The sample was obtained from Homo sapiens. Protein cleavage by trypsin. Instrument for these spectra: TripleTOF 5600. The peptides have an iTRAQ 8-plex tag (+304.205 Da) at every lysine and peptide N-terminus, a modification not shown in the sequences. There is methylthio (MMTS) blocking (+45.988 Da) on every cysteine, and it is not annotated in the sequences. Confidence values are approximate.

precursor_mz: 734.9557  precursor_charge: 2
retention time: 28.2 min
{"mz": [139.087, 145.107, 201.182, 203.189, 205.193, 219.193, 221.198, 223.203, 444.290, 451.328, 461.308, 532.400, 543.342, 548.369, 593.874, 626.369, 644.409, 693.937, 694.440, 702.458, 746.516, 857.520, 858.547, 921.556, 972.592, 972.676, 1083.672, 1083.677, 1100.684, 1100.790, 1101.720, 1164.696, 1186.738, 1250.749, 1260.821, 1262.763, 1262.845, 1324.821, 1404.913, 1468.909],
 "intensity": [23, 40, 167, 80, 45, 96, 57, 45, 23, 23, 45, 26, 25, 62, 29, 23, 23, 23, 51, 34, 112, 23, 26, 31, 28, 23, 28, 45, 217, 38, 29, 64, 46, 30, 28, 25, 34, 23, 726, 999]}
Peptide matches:
1. RVTIM[Oxidation]PK | 0.85
2. something else | 0.15
PTMs: oxidation on M5; Precursor error: -6.0 ppm; Share of listed intensity explained: 33%; Residues the ladder does not order: V2-M5, P6-K7
Peak identities:
* 548.369 = y2
* 461.308 = b1
* 921.556 = b5
* 644.409 = b3-NH3
* 1468.909 = precursor